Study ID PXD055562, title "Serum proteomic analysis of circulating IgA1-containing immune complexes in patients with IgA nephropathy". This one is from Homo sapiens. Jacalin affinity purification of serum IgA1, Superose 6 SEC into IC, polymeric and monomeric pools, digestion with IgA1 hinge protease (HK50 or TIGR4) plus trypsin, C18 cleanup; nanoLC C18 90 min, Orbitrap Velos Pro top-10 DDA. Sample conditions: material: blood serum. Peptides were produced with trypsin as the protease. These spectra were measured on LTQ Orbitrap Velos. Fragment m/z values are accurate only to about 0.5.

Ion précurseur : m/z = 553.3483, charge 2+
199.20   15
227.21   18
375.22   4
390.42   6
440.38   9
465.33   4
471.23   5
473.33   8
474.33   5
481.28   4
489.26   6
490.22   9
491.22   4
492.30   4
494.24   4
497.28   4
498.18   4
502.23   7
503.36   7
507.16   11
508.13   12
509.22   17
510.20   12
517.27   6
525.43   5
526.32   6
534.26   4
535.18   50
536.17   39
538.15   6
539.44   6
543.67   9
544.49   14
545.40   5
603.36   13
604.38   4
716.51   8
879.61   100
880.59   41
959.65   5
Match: LIYITELLK
Posterior probability: 99%
Modifications: none | Formula: C54H92N10O14 | Error: +2.3 ppm | Bonds covered: 5 of 8 | Taxon: Homo sapiens | Measured neutral mass: 1104.682 Da | Termini: one end was not made by the enzyme | Order not shown by the fragments: E6-L8
Fragment annotation:
879.61 y7
880.59 y7 iso1
227.21 b2
199.20 a2
544.49 precursor-H2O^2
603.36 y5
440.38 y7^2
716.51 y6
503.36 b4
502.23 y4
959.65 b8
604.38 b5